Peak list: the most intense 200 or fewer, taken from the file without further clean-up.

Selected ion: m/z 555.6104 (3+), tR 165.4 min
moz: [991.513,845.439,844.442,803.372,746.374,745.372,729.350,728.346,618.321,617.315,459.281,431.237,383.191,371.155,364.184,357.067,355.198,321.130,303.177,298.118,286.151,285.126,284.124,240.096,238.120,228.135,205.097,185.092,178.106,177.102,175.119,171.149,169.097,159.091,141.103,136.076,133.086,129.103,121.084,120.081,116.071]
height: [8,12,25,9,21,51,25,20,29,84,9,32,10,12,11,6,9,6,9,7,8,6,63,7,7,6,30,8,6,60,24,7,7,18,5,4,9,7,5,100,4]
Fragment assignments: 175.12 y1 +R, 303.18 y2 +Q, 431.24 y3 +Q, 617.32 y4 +W, 745.37 y5 +Q, 844.44 y6 +V, 991.51 y7 +F, 205.10 b2 +GF, 286.15 y2-NH3, 728.35 y5-NH3, 803.37 b8-H2O, 177.10 a2, 141.10 internal-PA-CO, 169.10 internal-PA, 185.09 internal-SP, 228.14 internal-VQ, 284.12 internal-PAD, 371.16 internal-SPAD, 383.19 internal-PADV, 120.08 immonium F, 159.09 immonium W, 121.08 immonium F iso1, 178.11 a2 iso1, 285.13 internal-PAD iso1, 618.32 y4 iso1, 746.37 y5 iso1, 845.44 y6 iso1
Peptide candidates:
1. GFSPADVFVQWQQR (secure)
PTMs: none
Chemical formula: C77H109N21O21
Monoisotopic mass: 1663.8107 Da
Bond coverage: 8 of 13
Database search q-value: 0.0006

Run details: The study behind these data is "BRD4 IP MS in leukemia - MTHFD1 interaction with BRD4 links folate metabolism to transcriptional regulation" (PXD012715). Source species: Homo sapiens. Sample details: strain: MV4-11; material: nuclear extract of leukemia cells; treatment: anti-BRD4 pull-down; extract: BRD4 immunopurification, on-bead digest. The enzyme used for digestion was trypsin. Precursors were fragmented using HCD; instrument: Q Exactive.